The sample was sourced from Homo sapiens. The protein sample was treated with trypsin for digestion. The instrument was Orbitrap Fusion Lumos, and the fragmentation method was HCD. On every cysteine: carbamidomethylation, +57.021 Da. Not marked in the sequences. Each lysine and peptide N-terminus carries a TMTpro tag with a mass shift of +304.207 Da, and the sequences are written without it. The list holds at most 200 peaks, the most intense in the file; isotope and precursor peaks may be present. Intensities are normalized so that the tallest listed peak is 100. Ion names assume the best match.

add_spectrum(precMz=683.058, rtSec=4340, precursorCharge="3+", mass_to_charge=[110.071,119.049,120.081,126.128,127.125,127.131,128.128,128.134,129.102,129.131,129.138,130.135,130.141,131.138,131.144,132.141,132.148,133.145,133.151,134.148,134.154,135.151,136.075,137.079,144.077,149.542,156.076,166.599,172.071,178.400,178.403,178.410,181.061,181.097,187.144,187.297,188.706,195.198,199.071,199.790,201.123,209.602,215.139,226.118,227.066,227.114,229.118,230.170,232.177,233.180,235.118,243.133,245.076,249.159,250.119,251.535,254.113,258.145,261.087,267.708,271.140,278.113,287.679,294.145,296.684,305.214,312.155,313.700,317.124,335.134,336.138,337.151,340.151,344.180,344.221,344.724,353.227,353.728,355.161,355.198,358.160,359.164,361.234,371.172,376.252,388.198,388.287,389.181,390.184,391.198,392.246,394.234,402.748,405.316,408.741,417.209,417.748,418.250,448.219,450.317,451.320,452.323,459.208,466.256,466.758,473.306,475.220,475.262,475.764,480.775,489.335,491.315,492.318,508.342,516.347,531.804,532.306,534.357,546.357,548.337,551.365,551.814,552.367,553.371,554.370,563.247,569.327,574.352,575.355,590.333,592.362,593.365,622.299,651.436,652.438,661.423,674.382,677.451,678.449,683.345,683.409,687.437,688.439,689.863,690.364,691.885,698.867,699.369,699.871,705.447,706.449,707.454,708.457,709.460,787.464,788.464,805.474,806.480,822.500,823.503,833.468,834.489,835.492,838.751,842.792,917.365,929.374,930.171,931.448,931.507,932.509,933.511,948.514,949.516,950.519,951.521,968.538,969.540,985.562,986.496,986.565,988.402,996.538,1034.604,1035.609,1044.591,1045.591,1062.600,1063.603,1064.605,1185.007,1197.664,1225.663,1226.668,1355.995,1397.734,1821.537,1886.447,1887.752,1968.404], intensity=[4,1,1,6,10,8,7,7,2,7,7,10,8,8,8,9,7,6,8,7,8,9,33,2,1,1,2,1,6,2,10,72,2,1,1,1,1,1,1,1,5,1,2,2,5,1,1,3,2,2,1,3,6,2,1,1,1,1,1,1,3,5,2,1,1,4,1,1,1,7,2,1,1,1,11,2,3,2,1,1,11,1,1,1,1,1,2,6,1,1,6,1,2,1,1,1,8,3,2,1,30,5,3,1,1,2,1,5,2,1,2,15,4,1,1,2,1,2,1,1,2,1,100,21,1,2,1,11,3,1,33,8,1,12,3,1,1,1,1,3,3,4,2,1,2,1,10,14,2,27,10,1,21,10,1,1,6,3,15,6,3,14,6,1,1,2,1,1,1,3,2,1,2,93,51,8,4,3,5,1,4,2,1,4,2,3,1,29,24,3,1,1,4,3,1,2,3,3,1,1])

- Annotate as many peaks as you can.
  {"126.128": "reporter ion", "127.125": "reporter ion", "127.131": "reporter ion", "128.128": "reporter ion", "128.134": "reporter ion", "129.131": "reporter ion", "129.138": "reporter ion", "130.135": "reporter ion", "130.141": "reporter ion", "131.138": "reporter ion", "131.144": "reporter ion", "132.141": "reporter ion", "132.148": "reporter ion", "133.145": "reporter ion", "133.151": "reporter ion", "134.148": "reporter ion", "134.154": "reporter ion", "135.151": "reporter ion", "136.075": "Y immonium", "137.079": "Y immonium isotope", "144.077": "int. NG-CO", "172.071": "int. NG", "187.144": "int. TL-CO", "201.123": "int. VT", "215.139": "int. TL", "227.066": "int. ED-H2O", "229.118": "int. DL", "243.133": "int. LE", "245.076": "int. ED", "250.119": "int. YN-CO", "258.145": "int. GVT", "271.140": "int. NGV", "278.113": "int. YN", "305.214": "cleaved tag", "335.134": "int. YNG", "336.138": "int. YNG isotope", "340.151": "int. LED-H2O", "344.180": "int. TLE", "358.160": "int. LED", "359.164": "int. LED isotope", "391.198": "int. LYN", "392.246": "b1", "402.748": "y5-H2O++", "448.219": "int. LYNG", "451.320": "y1", "452.323": "y1 isotope", "459.208": "int. TLED", "473.306": "b2-H2O", "491.315": "b2", "492.318": "b2 isotope", "534.357": "y2-H2O", "552.367": "y2", "553.371": "y2 isotope", "554.370": "y2 2nd isotope", "574.352": "b3-H2O", "575.355": "b3-H2O isotope", "592.362": "b3", "593.365": "b3 isotope", "651.436": "y3", "652.438": "y3 isotope", "677.451": "a4", "678.449": "a4 isotope", "687.437": "b4-H2O", "688.439": "b4-H2O isotope", "705.447": "b4", "706.449": "b4 isotope", "707.454": "b4 2nd isotope", "708.457": "y4", "709.460": "y4 isotope", "805.474": "y5-NH3", "806.480": "y5-NH3 isotope", "822.500": "y5", "823.503": "y5 isotope", "834.489": "b5", "835.492": "b5 isotope", "931.507": "b6-H2O", "932.509": "b6-H2O isotope", "933.511": "b6-H2O 2nd isotope", "949.516": "b6", "950.519": "b6 isotope", "951.521": "b6 2nd isotope", "968.538": "y6-NH3", "969.540": "y6-NH3 isotope", "985.562": "y6", "986.565": "y6 isotope", "1034.604": "a7", "1035.609": "a7 isotope", "1044.591": "b7-H2O", "1045.591": "b7-H2O isotope", "1062.600": "b7", "1063.603": "b7 isotope", "1064.605": "b7 2nd isotope", "1197.664": "a8", "1225.663": "b8", "1226.668": "b8 isotope"}

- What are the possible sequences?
  * SVTLEDLYNGVTK: firm, 99%

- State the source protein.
  DnaJ homolog subfamily A member 4 (DNAJA4, Q8WW22), residues 113 to 125.